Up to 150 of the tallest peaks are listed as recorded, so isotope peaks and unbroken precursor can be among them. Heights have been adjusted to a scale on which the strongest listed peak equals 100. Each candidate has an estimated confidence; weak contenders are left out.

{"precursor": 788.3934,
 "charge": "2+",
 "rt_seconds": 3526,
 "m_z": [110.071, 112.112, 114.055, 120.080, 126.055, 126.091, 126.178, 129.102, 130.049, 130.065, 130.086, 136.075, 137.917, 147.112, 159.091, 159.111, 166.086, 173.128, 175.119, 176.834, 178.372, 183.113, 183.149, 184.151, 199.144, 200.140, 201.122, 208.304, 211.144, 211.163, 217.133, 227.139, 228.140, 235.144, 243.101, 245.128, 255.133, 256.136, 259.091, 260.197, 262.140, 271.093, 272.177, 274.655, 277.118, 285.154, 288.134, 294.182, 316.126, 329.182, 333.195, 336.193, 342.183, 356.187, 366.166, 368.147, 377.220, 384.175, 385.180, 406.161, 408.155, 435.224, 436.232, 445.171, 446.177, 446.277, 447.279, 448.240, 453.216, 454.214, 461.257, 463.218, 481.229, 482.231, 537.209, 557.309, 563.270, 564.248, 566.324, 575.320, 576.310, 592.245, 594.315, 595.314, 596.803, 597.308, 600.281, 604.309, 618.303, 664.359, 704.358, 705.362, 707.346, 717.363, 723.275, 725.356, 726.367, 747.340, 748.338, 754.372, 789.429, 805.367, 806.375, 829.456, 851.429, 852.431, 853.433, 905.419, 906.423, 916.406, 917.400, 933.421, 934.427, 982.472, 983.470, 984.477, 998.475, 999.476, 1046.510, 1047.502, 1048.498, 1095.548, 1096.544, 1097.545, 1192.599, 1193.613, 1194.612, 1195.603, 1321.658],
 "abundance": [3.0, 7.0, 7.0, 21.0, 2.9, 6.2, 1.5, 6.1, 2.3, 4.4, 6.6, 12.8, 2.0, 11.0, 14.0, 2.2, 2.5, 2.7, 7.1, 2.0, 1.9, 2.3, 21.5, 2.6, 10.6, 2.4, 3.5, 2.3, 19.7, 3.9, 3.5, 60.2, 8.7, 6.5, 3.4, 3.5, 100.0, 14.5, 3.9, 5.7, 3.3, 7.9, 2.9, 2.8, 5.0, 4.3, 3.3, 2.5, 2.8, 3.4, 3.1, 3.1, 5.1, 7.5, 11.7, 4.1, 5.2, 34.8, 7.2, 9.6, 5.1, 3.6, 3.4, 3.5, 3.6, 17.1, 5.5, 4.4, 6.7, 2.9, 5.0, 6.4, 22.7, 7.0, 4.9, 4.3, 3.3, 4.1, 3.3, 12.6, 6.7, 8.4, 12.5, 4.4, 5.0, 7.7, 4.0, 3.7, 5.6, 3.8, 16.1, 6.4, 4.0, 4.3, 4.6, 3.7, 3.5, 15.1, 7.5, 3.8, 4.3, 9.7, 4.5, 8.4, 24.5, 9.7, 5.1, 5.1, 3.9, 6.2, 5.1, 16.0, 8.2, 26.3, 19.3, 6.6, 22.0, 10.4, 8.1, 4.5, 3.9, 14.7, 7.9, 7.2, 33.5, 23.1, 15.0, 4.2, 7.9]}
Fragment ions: 112.11 a1; 120.08 imm F; 129.10 y1-H2O; 130.09 y1-NH3; 147.11 y1; 159.09 imm W; 183.15 int PL-CO; 184.15 int PL-CO+i; 211.14 int PL; 227.14 a2; 228.14 a2+i; 255.13 b2; 256.14 b2+i; 259.09 int EE; 260.20 y2; 277.12 int FE; 288.13 int EW-CO; 316.13 int EW; 342.18 int PLM; 356.19 a3; 366.17 b3-H2O; 384.18 b3; 385.18 b3+i; 406.16 int FEE; 408.16 int MFE; 445.17 int EEW; 446.28 y3; 447.28 y3+i; 463.22 b4-H2O; 481.23 b4; 482.23 b4+i; 557.31 y4-H2O; 575.32 y4; 576.31 b5-H2O; 594.32 b5; 595.31 b5+i; 596.80 y9²⁺; 704.36 y5; 705.36 y5+i; 707.35 b6-H2O; 725.36 b6; 747.34 int PLMFEE; 748.34 int PLMFEE+i; 851.43 y6; 852.43 y6+i; 853.43 y6+2i; 982.47 y7; 983.47 y7+i; 984.48 y7+2i; 1095.55 y8; 1096.54 y8+i; 1097.55 y8+2i; 1192.60 y9; 1193.61 y9+i; 1194.61 y9+2i; 1321.66 y10
Proposed sequence: [Delta:H(2)C(2)]-IDEPLMFEEWIK - high
Modified residues: an acetaldehyde adduct on the N-terminus | Monoisotopic mass: 1574.7691 Da | Cleavages seen: 10 of 11 | Neutral mass: 1574.772 Da

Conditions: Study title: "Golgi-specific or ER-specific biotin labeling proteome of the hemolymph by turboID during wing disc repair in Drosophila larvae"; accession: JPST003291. This one is from Drosophila melanogaster. Recorded for this sample: material: larval hemolymph; genotype: fat body Mgat2-V5-TurboID (Golgi-targeted); treatment: wing disc ablation. For digestion, trypsin was used. Fragmentation was carried out by HCD, with Q Exactive as the instrument.